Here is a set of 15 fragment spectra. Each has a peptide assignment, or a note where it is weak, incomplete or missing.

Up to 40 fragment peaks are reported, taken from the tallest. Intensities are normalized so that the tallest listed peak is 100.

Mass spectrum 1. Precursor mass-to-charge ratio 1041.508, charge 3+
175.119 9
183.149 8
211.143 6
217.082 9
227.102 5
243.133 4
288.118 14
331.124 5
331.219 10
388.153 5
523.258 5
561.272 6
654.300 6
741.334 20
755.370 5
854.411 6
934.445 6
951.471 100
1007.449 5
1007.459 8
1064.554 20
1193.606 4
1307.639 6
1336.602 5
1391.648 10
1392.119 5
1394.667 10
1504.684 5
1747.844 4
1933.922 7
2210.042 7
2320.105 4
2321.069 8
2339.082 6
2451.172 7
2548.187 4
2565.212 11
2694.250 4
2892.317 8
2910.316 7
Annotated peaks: y1 (175.119); int LP-CO (183.149); int LP (211.143); b2 (217.082); int LE (243.133); b3 (288.118); int ESN (331.124); y4 (523.258); y5 (654.300); y6 (741.334); y7 (854.411); y8-NH3 (934.445); y8 (951.471); y9 (1064.554); y10 (1193.606); y11 (1307.639); y12 (1394.667)
First choice: SEAMN[+0.9840]GNLQNILSLLESNELPLSMNSFR, 50% / SEAMNGNLQN[+0.9840]ILSLLESNELPLSMNSFR, 10% / SEAMNGN[+0.9840]LQNILSLLESNELPLSMNSFR, 10% / SEAMNGNLQNILSLLESNELPLSMNSFR selected as M+1, 5% / something else, 25%
Precursor neutral mass: 3121.502 Da

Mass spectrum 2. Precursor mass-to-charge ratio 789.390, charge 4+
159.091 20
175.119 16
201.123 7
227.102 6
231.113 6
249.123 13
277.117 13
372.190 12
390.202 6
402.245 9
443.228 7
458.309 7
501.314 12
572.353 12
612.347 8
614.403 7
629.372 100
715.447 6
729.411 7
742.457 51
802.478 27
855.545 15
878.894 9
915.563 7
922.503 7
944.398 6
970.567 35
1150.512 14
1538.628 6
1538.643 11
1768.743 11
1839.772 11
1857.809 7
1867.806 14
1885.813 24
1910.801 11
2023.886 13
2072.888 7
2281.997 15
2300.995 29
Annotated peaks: imm. W (159.091); y1 (175.119); int EP (227.102); a2 (249.123); b2 (277.117); b3-H2O (372.190); b3 (390.202); b4-H2O (443.228); y4 (458.309); y5 (572.353); y6-NH3 (612.347); y6 (629.372); y7 (742.457); y8 (855.545); y9 (970.567); a18 (1857.809); b18-H2O (1867.806); b18 (1885.813); b21-H2O (2281.997)
First choice: EFLAATEPEPAPAPAPEEWLDILGNGLLR + a calcium ion in place of two protons (+37.947 Da) (site open), 40% / something else, 60%
Precursor neutral mass: 3153.531 Da

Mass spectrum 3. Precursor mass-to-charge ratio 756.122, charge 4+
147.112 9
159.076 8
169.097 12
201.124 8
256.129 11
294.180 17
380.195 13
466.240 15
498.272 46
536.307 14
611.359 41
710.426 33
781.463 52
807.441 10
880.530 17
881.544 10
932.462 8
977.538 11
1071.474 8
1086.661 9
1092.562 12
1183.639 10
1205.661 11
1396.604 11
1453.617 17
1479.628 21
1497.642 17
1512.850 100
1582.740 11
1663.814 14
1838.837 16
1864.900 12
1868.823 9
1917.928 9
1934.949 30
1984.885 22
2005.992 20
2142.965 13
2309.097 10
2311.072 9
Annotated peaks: y1 (147.112); b2 (159.076); int PA (169.097); int LS (201.124); b3 (256.129); y2 (294.180); b5-H2O (380.195); y4 (498.272); y5 (611.359); y6 (710.426); y7 (781.463); y8 (880.530); y17++ (932.462); y11 (1183.639); y15 (1663.814); b19 (1838.837); y18-NH3 (1917.928); y18 (1934.949); y19 (2005.992); y22 (2309.097)
First choice: TGPAATTLSDTAAAETLIDSSEVAVIGFFK, carrying a calcium ion in place of two protons (+37.947 Da) at an undetermined site, 90%
Precursor neutral mass: 3020.459 Da

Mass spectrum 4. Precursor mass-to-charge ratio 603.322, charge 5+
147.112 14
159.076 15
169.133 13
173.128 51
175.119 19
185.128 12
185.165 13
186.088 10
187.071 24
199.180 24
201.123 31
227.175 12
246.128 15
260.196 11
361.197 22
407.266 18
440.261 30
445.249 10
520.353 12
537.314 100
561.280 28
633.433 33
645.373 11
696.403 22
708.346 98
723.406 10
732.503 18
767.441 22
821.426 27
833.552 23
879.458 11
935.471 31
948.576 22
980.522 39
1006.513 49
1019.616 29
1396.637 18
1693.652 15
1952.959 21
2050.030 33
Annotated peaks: y1 (175.119); y4 (440.261); y5 (537.314); b8 (696.403); b9 (767.441); y20 (1952.959); y21 (2050.030)
First choice: KPAAGLSAAPVPPAAAAPLLDLGSDSVPPAPR with a calcium ion in place of two protons (+37.947 Da); the site is not settled, 40% / something else, 60%
Precursor neutral mass: 3011.574 Da

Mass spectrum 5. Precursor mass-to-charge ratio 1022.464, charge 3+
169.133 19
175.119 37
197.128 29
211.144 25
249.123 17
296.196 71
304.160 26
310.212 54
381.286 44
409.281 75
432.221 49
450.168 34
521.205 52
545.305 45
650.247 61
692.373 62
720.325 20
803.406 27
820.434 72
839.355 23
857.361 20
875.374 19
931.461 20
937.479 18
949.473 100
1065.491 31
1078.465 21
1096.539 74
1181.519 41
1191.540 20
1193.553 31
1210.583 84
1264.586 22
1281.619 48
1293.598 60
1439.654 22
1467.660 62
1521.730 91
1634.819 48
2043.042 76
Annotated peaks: int PV-CO (169.133); y1 (175.119); int PV (197.128); b2 (249.123); y2 (304.160); y3 (432.221); y4 (545.305); y5 (692.373); y6-NH3 (803.406); y6 (820.434); b7-H2O (839.355); b7 (857.361); y7-H2O (931.461); y7 (949.473); y8 (1096.539); y9-NH3 (1193.553); y9 (1210.583); y10-NH3 (1264.586); y10 (1281.619); a13 (1439.654); b13 (1467.660)
First choice: FTLD[-18.0106]C[+57.0215]THPVEDGIMDAANFEQFLQER, 40% / FTLDC[+57.0215]THPVED[-18.0106]GIMDAANFEQFLQER, 25% / FTLDC[+57.0215]THPVE[-18.0106]DGIMDAANFEQFLQER, 10% / FTLDC[+57.0215]T[-18.0106]HPVEDGIMDAANFEQFLQER, 5% / something else, 20%
The peaks do not settle the modification site.
Precursor neutral mass: 3064.370 Da

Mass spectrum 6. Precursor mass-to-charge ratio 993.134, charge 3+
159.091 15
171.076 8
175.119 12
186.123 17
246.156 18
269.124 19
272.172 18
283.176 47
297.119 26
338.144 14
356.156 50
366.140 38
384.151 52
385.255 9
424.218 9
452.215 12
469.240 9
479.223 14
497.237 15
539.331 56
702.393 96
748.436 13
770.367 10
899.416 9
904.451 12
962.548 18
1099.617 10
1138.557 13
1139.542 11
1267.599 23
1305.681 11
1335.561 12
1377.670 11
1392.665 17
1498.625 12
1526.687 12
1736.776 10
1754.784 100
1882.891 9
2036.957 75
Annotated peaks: y1 (175.119); int GK (186.123); int PGK (283.176); int GD[-18.0106]AA (297.119); a5 (356.156); b5-H2O (366.140); b5 (384.151); a6 (469.240); b6-H2O (479.223); b6 (497.237); y5 (539.331); y6 (702.393); y8 (904.451); y10 (1138.557); y11 (1267.599); y13 (1526.687); y15-H2O (1736.776); y15 (1754.784); y16 (1882.891); y18 (2036.957)
First choice: SGD[-18.0106]AAIVDMVPGKPMC[+57.0215]VESFSDYPPLGR, 25% / S[-18.0106]GDAAIVDMVPGKPMC[+57.0215]VESFSDYPPLGR, 10% / something else, 65%
The peaks do not settle the modification site.
Precursor neutral mass: 2976.380 Da

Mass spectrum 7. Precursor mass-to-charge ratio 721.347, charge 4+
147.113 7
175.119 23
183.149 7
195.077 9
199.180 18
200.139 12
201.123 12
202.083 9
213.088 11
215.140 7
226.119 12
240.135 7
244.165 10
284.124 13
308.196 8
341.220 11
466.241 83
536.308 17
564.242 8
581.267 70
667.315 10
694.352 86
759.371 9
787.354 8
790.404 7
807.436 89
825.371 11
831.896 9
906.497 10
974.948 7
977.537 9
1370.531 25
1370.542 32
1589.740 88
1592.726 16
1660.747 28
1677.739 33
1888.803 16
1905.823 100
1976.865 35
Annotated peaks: y1 (175.119); b2 (202.083); int PQ (226.119); int PPL (308.196); y3 (466.241); int PPLLD (536.308); y4-NH3 (564.242); y4 (581.267); y5 (694.352); y6-NH3 (790.404); y6 (807.436); y7 (906.497); y8 (977.537); b12 (1370.531); b15 (1677.739); b17-NH3 (1888.803); b17 (1905.823); b18 (1976.865)
First choice: SNDPQMVAENFVPPLLDAVLIDYQR + a calcium ion in place of two protons (+37.947 Da) (site open), 40% / something else, 60%
Precursor neutral mass: 2881.359 Da

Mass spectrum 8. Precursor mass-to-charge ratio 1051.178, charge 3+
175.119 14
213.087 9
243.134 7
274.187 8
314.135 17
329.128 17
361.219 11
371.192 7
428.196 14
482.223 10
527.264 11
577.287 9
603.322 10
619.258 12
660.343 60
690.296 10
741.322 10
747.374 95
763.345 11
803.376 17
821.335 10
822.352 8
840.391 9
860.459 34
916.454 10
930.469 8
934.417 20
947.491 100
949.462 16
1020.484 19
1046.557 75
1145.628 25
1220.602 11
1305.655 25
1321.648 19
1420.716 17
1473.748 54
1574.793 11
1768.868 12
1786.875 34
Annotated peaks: y1 (175.119); int PD (213.087); int LE (243.134); y2 (274.187); int TPD (314.135); int PAC[+57.0215] (329.128); y3 (361.219); int PAC[+57.0215]V (428.196); int PDTPA (482.223); int PAC[+57.0215]VV (527.264); y5 (603.322); b6 (619.258); y6 (660.343); y7 (747.374); y8 (860.459); y9-NH3 (930.469); y9 (947.491); y10 (1046.557); y11 (1145.628); y12 (1305.655); y14 (1473.748); y15 (1574.793); y17-H2O (1768.868); y17 (1786.875)
First choice: MGMEAVM[+15.9949]ALLEATPDTPAC[+57.0215]VVSLSGNQSVR selected as M+1, 90%
Intensity explained: 77%
Precursor neutral mass: 3150.512 Da (M+1 peak)
Order taken from the database: M1-V6, M7-T13, P14-D15, P17-A18, N26-Q27

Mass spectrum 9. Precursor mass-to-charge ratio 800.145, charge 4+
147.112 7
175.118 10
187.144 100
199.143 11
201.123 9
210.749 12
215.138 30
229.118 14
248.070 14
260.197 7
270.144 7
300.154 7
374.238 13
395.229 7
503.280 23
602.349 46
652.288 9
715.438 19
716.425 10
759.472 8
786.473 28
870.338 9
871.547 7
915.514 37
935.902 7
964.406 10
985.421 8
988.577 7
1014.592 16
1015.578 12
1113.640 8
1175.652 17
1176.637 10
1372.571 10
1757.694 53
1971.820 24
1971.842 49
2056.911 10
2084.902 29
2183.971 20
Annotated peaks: y1 (147.112); a2 (187.144); int VV (199.143); int LS (201.123); b2 (215.138); int DL (229.118); int SC[+57.0215] (248.070); y2 (260.197); int VEA (300.154); y3 (374.238); y4 (503.280); y5 (602.349); y6 (715.438); y7 (786.473); y8 (915.514); y10 (1113.640); b19 (1971.820); a20 (2056.911); b20 (2084.902); b21 (2183.971)
First choice: TLSC[+57.0215]LSTSTDAASVVHSTDLVVEAIVENLK + a calcium ion in place of two protons (+37.947 Da) (site open), 40% / something else, 60%
Precursor neutral mass: 3196.551 Da

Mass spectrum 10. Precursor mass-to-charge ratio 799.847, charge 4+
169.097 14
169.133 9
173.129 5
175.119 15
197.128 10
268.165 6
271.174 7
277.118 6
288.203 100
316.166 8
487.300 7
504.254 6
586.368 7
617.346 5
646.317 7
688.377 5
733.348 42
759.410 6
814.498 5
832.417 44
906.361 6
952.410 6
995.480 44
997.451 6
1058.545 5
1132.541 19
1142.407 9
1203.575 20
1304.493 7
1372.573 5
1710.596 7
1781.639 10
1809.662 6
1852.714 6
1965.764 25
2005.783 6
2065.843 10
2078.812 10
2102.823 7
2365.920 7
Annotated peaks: int PA (169.097); a2 (169.133); y1 (175.119); b2 (197.128); b3 (268.165); y2-NH3 (271.174); int FE (277.118); y2 (288.203); int PAF (316.166); y5 (646.317); y6 (733.348); y7 (832.417); y8 (995.480); y9 (1132.541); y10 (1203.575); b16 (1809.662)
First choice: VPAFEGDDGFC[+57.0215]VFESNAIAHYVSNEDLR and a calcium ion in place of two protons (+37.947 Da), position not fixed by the fragments, 40% / something else, 60%
Precursor neutral mass: 3195.359 Da

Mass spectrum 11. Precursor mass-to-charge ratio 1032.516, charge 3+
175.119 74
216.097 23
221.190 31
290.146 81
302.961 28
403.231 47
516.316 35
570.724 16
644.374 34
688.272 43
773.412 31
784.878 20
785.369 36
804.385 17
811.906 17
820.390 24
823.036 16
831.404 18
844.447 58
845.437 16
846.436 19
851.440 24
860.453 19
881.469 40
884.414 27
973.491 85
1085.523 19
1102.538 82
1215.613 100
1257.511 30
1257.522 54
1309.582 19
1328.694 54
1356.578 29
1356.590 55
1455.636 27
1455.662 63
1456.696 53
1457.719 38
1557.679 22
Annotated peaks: y1 (175.119); b2 (216.097); y2 (290.146); y3 (403.231); y4 (516.316); y5 (644.374); b6 (688.272); y6 (773.412); y7 (844.447); y8 (973.491); y9-NH3 (1085.523); y9 (1102.538); y10 (1215.613); b13 (1257.522); y11 (1328.694); b14 (1356.590); b15 (1455.662)
First choice: SQDDEIGD[-18.0106]GTTGVVVLAGALLEEAEQLLDR, 40% / SQD[-18.0106]DEIGDGTTGVVVLAGALLEEAEQLLDR, 15% / SQDD[-18.0106]EIGDGTTGVVVLAGALLEEAEQLLDR, 15% / SQDDE[-18.0106]IGDGTTGVVVLAGALLEEAEQLLDR, 5% / something else, 25%
The peaks do not settle the modification site.
Precursor neutral mass: 3094.526 Da

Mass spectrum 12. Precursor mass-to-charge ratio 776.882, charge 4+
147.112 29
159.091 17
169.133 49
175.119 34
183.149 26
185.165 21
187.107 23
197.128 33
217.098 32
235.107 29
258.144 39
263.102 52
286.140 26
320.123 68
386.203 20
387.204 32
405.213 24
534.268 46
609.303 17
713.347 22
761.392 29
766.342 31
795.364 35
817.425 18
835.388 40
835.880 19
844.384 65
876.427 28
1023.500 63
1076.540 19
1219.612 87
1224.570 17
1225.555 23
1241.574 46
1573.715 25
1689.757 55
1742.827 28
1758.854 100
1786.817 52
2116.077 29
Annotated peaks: -
First choice: unidentified
Precursor neutral mass: 3103.499 Da

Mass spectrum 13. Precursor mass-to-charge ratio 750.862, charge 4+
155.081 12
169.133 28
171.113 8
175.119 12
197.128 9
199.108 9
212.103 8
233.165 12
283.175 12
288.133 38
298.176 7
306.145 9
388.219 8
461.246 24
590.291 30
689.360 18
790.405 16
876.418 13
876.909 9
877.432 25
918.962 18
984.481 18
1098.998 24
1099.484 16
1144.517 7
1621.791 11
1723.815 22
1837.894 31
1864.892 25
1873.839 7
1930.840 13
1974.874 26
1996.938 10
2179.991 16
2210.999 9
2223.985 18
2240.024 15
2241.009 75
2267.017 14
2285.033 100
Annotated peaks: -
First choice: none found
Precursor neutral mass: 2999.419 Da

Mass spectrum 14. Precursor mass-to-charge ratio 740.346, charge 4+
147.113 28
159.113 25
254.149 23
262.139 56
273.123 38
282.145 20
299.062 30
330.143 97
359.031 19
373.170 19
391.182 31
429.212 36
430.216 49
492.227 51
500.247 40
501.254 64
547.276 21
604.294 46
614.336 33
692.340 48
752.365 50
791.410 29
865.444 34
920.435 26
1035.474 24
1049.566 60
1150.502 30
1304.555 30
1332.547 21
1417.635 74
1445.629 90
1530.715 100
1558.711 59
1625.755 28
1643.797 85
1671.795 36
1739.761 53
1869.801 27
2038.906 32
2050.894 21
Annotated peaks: y1 (147.113); y2 (262.139); y3-H2O (373.170); y3 (391.182); y4 (492.227); y6 (692.340); y7 (791.410); y9 (1035.474); y10 (1150.502); a12 (1304.555); b12 (1332.547); a13 (1417.635); b13 (1445.629); a14 (1530.715); b14 (1558.711); a15 (1643.797); b15 (1671.795); b18 (2038.906)
First choice: ASVSELAC[+57.0215]IY[+79.9663]SALILHDDEVTVTEDK, 60% / ASVS[+79.9663]ELAC[+57.0215]IYSALILHDDEVTVTEDK, 15% / AS[+79.9663]VSELAC[+57.0215]IYSALILHDDEVTVTEDK, 10% / ASVSELAC[+57.0215]IYS[+79.9663]ALILHDDEVTVTEDK, 5%
The peaks do not settle the modification site.
Source protein: Large ribosomal subunit protein P1 (Rplp1, A0A8C2MV50)
Precursor neutral mass: 2957.355 Da

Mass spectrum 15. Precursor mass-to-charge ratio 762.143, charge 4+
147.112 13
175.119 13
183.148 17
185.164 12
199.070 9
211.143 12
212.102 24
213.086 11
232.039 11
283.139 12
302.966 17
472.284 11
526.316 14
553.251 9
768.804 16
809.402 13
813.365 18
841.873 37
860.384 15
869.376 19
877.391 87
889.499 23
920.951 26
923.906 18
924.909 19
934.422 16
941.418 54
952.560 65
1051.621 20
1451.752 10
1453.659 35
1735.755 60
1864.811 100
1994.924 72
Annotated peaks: y1 (147.112); int PI-CO (183.148); int PI (211.143); b2 (212.102); b3 (283.139); b10++ (526.316); y14++ (813.365); y15++ (841.873); y16++ (877.391); y17++ (941.418); b9 (952.560); b10 (1051.621); y12 (1453.659); y16-H2O (1735.755); y17-NH3 (1864.811); y18 (1994.924)
First choice: NPAFKPILAVIQAGGDNLMQEINQNLAK plus a calcium ion in place of two protons (+37.947 Da), site not determined, 40% / something else, 60%
Precursor neutral mass: 3044.543 Da

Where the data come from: Species of origin: Cricetulus griseus. Protein digestion was performed with trypsin. Acquired on Q Exactive HF. These are deconvoluted peaks, so an ion of higher charge, the precursor included, can appear at its 1+ m/z.